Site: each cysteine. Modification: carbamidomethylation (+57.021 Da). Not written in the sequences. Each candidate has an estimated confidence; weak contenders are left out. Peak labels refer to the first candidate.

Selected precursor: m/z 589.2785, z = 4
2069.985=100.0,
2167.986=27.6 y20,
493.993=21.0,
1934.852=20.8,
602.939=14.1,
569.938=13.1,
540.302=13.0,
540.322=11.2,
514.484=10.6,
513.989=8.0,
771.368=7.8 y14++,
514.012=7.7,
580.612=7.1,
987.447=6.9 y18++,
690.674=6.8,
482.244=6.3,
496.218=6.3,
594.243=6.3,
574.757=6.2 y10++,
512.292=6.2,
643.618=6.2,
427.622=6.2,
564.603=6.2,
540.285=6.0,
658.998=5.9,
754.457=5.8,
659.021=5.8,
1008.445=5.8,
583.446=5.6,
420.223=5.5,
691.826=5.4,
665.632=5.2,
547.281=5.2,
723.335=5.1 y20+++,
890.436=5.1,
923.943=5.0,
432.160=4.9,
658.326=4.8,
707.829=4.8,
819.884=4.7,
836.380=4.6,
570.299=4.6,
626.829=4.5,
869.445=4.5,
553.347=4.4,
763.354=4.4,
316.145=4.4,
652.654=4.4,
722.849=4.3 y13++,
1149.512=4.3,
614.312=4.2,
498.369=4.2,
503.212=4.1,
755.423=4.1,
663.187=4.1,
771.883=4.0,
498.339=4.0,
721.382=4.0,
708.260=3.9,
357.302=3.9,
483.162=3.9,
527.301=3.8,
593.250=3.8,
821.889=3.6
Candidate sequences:
  VSPPPAPS[+79.9663]PPKAPDTNKEDDSK	probable
  VS[+79.9663]PPPAPSPPKAPDTNKEDDSK	unlikely
Localization is not certain.
Molecular formula: C98H157N26O39P | Explained intensity: 11% | Cleavages seen: 5 of 21 | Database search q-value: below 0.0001 | Species: Homo sapiens | Order not fixed by the main ion series: V1-S2, P5-S8, P10-A12, P13-K22

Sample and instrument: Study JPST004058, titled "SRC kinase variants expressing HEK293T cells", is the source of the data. This one is from Homo sapiens. Sample conditions: strain: HEK293T; material: cell lysate; extract: TiO2 phosphopeptide enrichment; genotype: GFP only (control). The protein sample was treated with trypsin for digestion.